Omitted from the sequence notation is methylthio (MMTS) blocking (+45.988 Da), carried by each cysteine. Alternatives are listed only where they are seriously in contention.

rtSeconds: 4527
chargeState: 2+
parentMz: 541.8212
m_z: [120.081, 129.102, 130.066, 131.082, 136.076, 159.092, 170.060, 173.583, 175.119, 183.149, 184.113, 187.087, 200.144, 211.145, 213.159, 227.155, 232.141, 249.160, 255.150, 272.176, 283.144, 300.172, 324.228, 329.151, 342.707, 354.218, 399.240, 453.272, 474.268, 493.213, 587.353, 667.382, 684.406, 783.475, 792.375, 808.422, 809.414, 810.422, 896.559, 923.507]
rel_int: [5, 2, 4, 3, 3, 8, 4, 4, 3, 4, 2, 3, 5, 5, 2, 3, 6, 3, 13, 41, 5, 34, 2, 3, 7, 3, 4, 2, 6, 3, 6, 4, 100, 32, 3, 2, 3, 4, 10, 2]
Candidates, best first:
1) WLVPLLEGR 99%
PTMs: none
Molecular formula: C52H83N13O12
Mass error: -0.5 ppm
Measured neutral mass: 1081.628 Da
Peak assignments: 684.406 [y6], 272.176 [a2], 300.172 [b2], 783.475 [y7], 896.559 [y8], 159.092 [immonium W], 342.707 [y6^2], 474.268 [y4], 587.353 [y5], 232.141 [y2], 211.145 [internal PL], 183.149 [internal PL-28], 667.382 [y6-17], 399.240 [b3], 175.119 [y1], 453.272 [internal PLLE], 324.228 [internal PLL], 213.159 [internal LV]

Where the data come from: Sample from Mus musculus. Experimental condition: material: lacrimal gland; strain: BALB/c; health: healthy control; time: 38 weeks of age; extract: urea lysate, S-Trap tryptic digest. The peptides result from digestion with trypsin. Instrument and fragmentation method: Orbitrap Fusion ETD, HCD.